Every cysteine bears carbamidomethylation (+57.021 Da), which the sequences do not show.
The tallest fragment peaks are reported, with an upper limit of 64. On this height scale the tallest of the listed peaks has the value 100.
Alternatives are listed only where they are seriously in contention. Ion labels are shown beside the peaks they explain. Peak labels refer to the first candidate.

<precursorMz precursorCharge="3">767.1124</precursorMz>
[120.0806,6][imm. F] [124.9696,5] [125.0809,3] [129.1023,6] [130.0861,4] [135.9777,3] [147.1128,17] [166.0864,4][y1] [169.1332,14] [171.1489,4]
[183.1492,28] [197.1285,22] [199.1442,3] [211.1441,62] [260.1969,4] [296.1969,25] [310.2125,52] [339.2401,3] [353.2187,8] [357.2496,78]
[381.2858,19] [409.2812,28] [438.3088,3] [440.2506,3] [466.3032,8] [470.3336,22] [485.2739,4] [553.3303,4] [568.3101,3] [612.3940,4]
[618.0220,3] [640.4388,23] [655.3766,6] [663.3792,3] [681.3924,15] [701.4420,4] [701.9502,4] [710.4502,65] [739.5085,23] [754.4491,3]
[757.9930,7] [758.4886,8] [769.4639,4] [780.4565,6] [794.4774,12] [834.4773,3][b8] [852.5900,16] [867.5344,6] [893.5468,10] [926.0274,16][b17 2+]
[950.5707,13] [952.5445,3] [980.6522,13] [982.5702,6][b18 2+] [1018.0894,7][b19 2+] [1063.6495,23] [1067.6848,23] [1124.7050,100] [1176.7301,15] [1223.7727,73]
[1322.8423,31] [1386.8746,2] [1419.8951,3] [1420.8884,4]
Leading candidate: IAALSQIHLDRPVPPLELAVF, weak

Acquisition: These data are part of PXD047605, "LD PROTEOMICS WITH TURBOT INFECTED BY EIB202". Sample source (organism): Scophthalmus maximus. Sample conditions: material: liver lipid droplets; time: 48 hours post-injection; treatment: PBS injection (control). The digest was prepared with trypsin. Mass spectrometer Q Exactive HF, fragmentation HCD.